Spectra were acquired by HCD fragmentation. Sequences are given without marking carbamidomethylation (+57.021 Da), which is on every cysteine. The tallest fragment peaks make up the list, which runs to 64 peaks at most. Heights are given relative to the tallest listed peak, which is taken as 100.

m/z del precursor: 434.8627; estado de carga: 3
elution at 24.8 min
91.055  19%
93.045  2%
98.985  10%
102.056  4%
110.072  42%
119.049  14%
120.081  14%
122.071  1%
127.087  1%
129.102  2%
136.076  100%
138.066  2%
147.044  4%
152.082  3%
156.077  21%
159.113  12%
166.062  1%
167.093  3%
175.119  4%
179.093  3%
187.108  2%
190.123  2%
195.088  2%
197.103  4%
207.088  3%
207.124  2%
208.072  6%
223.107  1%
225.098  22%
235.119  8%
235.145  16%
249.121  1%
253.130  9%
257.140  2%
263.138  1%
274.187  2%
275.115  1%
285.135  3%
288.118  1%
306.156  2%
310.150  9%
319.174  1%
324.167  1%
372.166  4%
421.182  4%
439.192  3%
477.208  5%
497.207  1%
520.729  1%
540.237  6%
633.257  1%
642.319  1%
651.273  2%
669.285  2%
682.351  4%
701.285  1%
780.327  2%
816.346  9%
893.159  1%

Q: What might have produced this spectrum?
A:
* YVSHFETEGPH | high

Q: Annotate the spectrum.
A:
  156.077 y1
  253.130 y2
  310.150 y3
  439.192 y4
  540.237 y5
  669.285 y6
  816.346 y7
  477.208 y8++
  520.729 y9++
  263.138 b2
  138.066 y1-H2O
  235.119 y2-H2O
  421.182 y4-H2O
  651.273 y6-H2O
  235.145 a2
  159.113 internal-VS-CO
  187.108 internal-VS
  197.103 internal-SH-CO
  207.088 internal-SH-H2O
  225.098 internal-SH
  257.140 internal-HF-CO
  285.135 internal-HF
  288.118 internal-TEG
  306.156 internal-VSH-H2O
  324.167 internal-VSH
  372.166 internal-SHF
  102.056 Imm-E
  110.072 Imm-H
  120.081 Imm-F
  136.076 Imm-Y

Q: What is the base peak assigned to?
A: It is Imm-Y at m/z 136.076: the immonium ion of tyrosine.